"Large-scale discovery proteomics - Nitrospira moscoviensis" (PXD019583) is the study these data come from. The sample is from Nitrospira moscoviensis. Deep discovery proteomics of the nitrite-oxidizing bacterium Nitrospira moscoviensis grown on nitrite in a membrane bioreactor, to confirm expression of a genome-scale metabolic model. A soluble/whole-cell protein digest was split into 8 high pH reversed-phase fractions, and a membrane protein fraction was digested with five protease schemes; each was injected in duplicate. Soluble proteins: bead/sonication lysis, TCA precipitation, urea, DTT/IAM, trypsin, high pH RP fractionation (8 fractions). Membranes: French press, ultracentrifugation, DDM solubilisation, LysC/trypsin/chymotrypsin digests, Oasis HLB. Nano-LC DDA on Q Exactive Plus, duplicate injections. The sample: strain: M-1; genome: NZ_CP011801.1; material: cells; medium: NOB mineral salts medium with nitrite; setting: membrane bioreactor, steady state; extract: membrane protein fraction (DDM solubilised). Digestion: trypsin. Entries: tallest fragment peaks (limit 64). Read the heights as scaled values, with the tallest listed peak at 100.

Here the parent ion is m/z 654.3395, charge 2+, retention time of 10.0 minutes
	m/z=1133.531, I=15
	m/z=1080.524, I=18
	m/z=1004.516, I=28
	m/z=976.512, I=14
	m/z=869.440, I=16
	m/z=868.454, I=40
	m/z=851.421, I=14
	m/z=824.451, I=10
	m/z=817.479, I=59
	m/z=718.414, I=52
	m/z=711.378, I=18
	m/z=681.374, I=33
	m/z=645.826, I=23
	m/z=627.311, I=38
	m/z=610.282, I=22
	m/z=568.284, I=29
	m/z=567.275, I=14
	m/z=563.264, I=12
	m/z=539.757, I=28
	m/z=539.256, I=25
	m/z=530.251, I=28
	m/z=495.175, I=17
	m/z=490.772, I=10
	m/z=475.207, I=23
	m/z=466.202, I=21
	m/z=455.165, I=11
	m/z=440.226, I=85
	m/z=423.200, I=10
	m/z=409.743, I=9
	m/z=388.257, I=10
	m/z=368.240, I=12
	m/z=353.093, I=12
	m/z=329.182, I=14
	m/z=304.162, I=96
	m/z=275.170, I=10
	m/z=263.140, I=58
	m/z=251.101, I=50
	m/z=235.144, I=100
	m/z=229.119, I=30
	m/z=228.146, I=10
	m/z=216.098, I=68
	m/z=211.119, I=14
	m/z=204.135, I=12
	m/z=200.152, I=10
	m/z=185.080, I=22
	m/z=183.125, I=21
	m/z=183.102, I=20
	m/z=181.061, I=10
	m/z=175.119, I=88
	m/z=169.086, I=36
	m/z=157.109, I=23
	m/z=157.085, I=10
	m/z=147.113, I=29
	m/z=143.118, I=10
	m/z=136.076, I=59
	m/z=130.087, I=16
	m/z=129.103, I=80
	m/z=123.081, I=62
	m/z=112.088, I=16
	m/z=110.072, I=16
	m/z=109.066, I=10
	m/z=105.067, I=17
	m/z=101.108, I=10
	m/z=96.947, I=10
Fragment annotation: y1+ +R (175.119); y2+ +E (304.162); y5+ +PPE (627.311); y7+ +QI (868.454); y9+ +PD (1080.524); b2+ +RA (228.146); b4+ +PD (440.226); b5+ +Q (568.284); b6+ +I (681.374); b9+ +PPE (1004.516); y1-H2O+ (157.109); y5-NH3+ (610.282); y7-NH3+ (851.421); b2-NH3+ (211.119); b4-NH3+ (423.200); a2+ (200.152); precursor-NH3++ (645.826); imm. R-NH3 (112.088)
Top hit: RAPDQIPPEER
P(correct): 99%
Theoretical neutral mass: 1306.6630 Da | Precursor mass error: +1.1 ppm | Bonds covered: 6 of 10 | Neutral mass: 1306.664 Da | Residues the ladder does not order: R1-A2, P3-D4, P7-E9